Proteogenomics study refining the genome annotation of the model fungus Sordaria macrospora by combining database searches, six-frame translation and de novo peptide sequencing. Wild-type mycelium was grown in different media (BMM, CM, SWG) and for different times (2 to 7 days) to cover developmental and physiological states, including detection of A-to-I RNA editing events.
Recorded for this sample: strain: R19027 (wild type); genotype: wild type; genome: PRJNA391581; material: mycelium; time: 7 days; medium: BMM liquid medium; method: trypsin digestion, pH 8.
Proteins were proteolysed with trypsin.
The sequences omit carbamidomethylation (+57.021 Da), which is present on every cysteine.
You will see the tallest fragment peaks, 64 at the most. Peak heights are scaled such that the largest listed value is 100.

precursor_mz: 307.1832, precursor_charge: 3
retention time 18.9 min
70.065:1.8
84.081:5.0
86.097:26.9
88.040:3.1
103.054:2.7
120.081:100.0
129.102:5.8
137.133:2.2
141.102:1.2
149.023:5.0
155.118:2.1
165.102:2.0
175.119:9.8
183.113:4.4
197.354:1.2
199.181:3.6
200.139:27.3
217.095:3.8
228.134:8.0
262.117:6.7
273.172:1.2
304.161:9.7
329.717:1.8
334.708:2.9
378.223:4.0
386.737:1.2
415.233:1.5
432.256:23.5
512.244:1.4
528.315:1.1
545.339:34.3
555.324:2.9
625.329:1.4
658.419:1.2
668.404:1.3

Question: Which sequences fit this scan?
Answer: FNIIKER
Match probability: 0.99

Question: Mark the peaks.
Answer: 84.081 (imm K-NH3); 86.097 (imm L/I); 120.081 (imm F); 175.119 (y1); 200.139 (internal NI-CO); 228.134 (internal NI); 262.117 (b2); 273.172 (y4^2+); 304.161 (y2); 329.717 (y5^2+); 378.223 (y6-NH3^2+); 386.737 (y6^2+); 415.233 (y3-NH3); 432.256 (y3); 528.315 (y4-NH3); 545.339 (y4); 658.419 (y5)

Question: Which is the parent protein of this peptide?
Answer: Uncharacterized protein (SMACR_12071, A0A8S8ZY69), residues 847 to 853.

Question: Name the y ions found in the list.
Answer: y1, y2, y3, y4, y5 and y6.

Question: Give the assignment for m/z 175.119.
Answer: m/z 175.119 is due to y1, that is, the last residue (R), charge 1+.